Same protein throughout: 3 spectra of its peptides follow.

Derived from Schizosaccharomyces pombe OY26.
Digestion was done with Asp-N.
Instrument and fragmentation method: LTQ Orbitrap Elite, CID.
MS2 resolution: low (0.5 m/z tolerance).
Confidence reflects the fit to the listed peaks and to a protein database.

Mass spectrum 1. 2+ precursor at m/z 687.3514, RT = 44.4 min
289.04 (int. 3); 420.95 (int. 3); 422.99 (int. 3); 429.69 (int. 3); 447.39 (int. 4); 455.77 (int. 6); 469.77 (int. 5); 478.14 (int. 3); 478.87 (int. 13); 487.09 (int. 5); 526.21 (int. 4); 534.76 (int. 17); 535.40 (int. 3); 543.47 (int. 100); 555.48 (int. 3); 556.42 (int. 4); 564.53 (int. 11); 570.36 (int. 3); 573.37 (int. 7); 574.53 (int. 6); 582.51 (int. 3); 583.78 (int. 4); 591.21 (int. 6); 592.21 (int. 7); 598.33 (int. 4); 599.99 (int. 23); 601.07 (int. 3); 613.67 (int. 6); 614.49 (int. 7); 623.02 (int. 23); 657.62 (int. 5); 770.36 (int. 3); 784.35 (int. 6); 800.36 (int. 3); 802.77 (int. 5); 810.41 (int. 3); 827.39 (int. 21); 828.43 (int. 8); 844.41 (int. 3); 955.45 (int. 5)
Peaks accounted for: y8+ (844.41), y10++ (543.47), b2+ (289.04), b7+ (800.36), b8++ (478.87), b10++ (564.53), y7-NH3+ (770.36), y8-NH3+ (827.39), y9-NH3+ (955.45), b5-NH3+ (570.36), y10-H2O++ or y10-NH3++ (534.76), y8-NH3+ 13C (828.43)
Proposed sequence: [Acetyl]-MDIKGGRRGNVE
Confidence in the match: firm, 99%
Competing matches: none

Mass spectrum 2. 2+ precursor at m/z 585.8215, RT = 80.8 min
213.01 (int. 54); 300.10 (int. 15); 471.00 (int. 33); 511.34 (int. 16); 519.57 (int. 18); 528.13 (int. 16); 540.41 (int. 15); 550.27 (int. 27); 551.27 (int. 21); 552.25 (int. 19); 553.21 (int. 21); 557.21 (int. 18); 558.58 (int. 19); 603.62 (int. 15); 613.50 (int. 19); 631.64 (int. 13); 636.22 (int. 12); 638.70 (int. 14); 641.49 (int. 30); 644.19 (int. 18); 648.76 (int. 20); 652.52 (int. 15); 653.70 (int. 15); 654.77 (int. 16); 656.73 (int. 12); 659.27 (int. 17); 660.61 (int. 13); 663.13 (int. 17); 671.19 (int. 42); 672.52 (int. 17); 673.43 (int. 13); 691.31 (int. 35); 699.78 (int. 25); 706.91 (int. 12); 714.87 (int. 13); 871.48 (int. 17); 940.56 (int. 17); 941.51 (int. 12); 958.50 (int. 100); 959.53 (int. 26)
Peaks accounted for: y2+ (213.01), y3+ (300.10), y6+ (613.50), b6+ (671.19), b8+ (871.48), b9+ (958.50), b5-H2O+ (540.41), b9-H2O+ (940.56), b9+ 13C (959.53)
Proposed sequence: DSLNKLSLSPP
Confidence in the match: firm, 99%
Competing matches: none

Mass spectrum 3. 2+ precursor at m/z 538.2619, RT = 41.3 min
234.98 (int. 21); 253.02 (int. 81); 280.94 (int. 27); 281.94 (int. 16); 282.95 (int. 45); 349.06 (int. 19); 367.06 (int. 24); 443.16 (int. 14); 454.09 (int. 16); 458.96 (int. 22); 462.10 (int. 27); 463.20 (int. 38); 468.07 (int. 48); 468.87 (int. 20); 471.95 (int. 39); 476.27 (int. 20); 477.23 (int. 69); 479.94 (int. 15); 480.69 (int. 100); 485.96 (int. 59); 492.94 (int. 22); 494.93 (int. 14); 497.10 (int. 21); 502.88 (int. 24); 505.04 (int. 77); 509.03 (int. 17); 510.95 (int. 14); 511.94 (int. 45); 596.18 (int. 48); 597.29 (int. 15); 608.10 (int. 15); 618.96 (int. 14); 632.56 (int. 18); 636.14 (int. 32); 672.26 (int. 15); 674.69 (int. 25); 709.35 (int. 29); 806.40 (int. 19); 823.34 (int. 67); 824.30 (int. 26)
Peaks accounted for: y4+ (468.07), y5+ (596.18), y6+ (709.35), y7+ (823.34), y8++ (480.69), b3+ (367.06), b5+ (608.10), b2-H2O+ (234.98), b3-H2O+ (349.06), b4-H2O+ (462.10), y2+ or b2+ (253.02), b7-NH3+ or y7-NH3+ (806.40), y5+ 13C (597.29), y7+ 13C (824.30)
Proposed sequence: DHNIKSQFS
Confidence in the match: firm, 99%
Competing matches: none

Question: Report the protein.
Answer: Putative D-3-phosphoglycerate dehydrogenase (SPCC364.07, P87228).

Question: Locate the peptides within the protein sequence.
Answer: MDIKGGRRGNVE (1-12), DSLNKLSLSPP (13-23), DHNIKSQFS (417-425).

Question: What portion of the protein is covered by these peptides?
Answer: 32 of 466 amino acid residues (7%).